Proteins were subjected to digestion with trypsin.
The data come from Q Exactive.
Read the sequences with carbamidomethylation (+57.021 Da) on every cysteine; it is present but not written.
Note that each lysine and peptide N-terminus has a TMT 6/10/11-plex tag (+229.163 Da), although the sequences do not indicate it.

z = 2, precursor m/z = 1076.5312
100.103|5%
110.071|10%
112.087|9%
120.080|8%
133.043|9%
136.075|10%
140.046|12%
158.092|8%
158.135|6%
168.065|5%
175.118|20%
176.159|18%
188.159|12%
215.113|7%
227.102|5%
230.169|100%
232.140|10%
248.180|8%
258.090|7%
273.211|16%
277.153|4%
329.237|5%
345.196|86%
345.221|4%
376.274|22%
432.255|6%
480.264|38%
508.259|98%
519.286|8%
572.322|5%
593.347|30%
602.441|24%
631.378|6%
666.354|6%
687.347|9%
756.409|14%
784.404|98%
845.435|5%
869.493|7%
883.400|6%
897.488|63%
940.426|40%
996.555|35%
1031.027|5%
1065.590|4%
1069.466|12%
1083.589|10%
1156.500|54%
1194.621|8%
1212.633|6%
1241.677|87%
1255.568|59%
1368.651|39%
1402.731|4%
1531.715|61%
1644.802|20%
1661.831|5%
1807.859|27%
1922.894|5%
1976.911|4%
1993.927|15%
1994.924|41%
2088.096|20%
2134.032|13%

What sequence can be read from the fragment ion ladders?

The precursor has m/z 1076.5312 and charge 2+, which gives a neutral mass of 2151.048 Da.

With water plus a proton (19.018) as the starting point, the y ladder from the C-terminus reads:
y1 175.118: +156.100 = R
y2 232.140: +57.022 = G
y3 345.221: +113.081 = L/I
y4 432.255: +87.034 = S
y5 519.286: +87.031 = S
y6 666.354: +147.068 = F
y8 883.400: +217.046 = possibly C(+57.02) + G (order not shown)
y9 940.426: +57.026 = G
y10 1069.466: +129.040 = E
y11 1156.500: +87.034 = S
y12 1255.568: +99.068 = V
y13 1368.651: +113.083 = L/I
y14 1531.715: +163.064 = Y
y15 1644.802: +113.087 = L/I
The whole peptide (MH+) lies 507.25 above the last y ion, matching possibly D + Y, or F + M, or M + M(+15.99), after taking off the terminal +229.16 (order not shown)

b ladder (N-terminus first), start = proton (1.007):
b1 345.196: +344.189 = D with the terminal +229.16
b2 508.259: +163.063 = Y
b4 784.404: +276.145 = possibly L/I + Y (order not shown)
b5 897.488: +113.084 = L/I
b6 996.555: +99.067 = V
b7 1083.589: +87.034 = S
b8 1212.633: +129.044 = E

Sequence with mass gaps: DYLYLVSEG{217.046}FSSLGR. Leu and Ile weigh the same, so both are written L.

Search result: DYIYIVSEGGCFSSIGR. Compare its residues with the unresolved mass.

217.046: GC(+57.02), 217.052 by calculation
Its calculated mass is 2151.051 Da, and the precursor gives 2151.048.

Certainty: 99%
Labelled peaks:
175.12	y1
232.14	y2
345.22	y3
432.26	y4
519.29	y5
666.35	y6
883.40	y8
940.43	y9
1069.47	y10
1156.50	y11
1255.57	y12
1368.65	y13
1531.72	y14
1644.80	y15
345.20	b1
508.26	b2
784.40	b4
897.49	b5
996.56	b6
1083.59	b7
1212.63	b8
158.09	y1-NH3
215.11	y2-NH3
1194.62	b8-H2O
480.26	a2
593.35	a3
756.41	a4
869.49	a5
277.15	internal-YI
112.09	imm. R-NH3
120.08	imm. F
133.04	imm. C(cam)
136.08	imm. Y
230.17	cleaved tag